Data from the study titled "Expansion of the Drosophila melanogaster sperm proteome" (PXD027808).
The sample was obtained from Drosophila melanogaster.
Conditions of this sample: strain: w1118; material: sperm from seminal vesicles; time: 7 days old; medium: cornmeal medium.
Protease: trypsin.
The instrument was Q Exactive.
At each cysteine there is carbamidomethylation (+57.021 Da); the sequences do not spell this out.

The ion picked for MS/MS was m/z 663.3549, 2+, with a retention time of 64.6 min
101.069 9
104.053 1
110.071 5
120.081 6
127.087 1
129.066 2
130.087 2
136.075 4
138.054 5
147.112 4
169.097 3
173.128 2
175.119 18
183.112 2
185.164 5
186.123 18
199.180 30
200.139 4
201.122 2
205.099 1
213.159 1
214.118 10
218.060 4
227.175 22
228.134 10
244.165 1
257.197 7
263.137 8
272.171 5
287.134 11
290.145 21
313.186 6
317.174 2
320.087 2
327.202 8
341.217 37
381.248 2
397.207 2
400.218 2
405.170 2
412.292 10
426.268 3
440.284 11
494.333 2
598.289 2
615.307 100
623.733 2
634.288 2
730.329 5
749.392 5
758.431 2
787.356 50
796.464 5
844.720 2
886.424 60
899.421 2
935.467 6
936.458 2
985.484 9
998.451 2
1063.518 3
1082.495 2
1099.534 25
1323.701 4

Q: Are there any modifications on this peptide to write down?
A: None.

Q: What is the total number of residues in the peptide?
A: A total of 12 residues.

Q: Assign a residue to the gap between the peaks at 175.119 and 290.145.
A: The spacing comes out at 115.026. That corresponds to aspartate (D), residue mass 115.027.

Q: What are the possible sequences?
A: ILNVVGDPIDDR, almost certain

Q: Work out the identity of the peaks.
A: 615.307 [y5]; 886.424 [y8]; 787.356 [y7]; 341.217 [b3]; 199.180 [a2]; 1099.534 [y10]; 227.175 [b2]; 290.145 [y2]; 175.119 [y1]; 186.123 [int NV-CO]; 440.284 [b4]; 214.118 [int NV]; 228.134 [int LN]; 412.292 [a4]; 985.484 [y9]; 327.202 [int LNV]; 313.186 [int NVV]; 730.329 [y6]; 200.139 [int LN-CO]; 426.268 [int LNVV]; 405.170 [y3]; 1082.495 [y10-NH3]